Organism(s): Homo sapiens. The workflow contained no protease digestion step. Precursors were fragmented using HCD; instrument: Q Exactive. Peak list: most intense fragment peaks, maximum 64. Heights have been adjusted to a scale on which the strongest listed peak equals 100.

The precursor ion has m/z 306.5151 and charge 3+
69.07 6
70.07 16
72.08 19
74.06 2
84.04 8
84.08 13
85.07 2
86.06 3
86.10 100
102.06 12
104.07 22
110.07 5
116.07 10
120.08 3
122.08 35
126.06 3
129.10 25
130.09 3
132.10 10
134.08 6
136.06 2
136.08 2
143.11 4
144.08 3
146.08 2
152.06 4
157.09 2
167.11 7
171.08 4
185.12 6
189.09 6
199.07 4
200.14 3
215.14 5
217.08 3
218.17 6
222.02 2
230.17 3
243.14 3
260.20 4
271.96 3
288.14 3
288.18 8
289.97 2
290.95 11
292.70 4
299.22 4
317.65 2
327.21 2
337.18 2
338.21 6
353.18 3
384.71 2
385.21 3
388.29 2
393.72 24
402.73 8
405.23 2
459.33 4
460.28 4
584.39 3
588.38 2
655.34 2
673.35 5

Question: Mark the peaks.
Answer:
132.10 → y1 +L
260.20 → y2 +K
388.29 → y3 +K
459.33 → y4 +A
230.17 → y4++
588.38 → y5 +E
338.21 → y6++ +S
402.73 → y7++ +E
243.14 → b2 +IE
393.72 → b7++
384.71 → b7-H2O++
385.21 → b7-NH3++
215.14 → a2
84.04 → immonium E-H2O
84.08 → immonium K-NH3
86.10 → immonium L/I
102.06 → immonium E

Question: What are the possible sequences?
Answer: IESEAKKL
ID confidence: 95%
Alternatives: n/a

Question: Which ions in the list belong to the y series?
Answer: y1, y2, y3, y4, y5, y6 and y7.

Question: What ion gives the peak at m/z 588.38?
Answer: m/z 588.38 is assigned as y5, that is, the last 5 residues (EAKKL), charge 1+.

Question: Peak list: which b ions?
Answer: b2 and b7.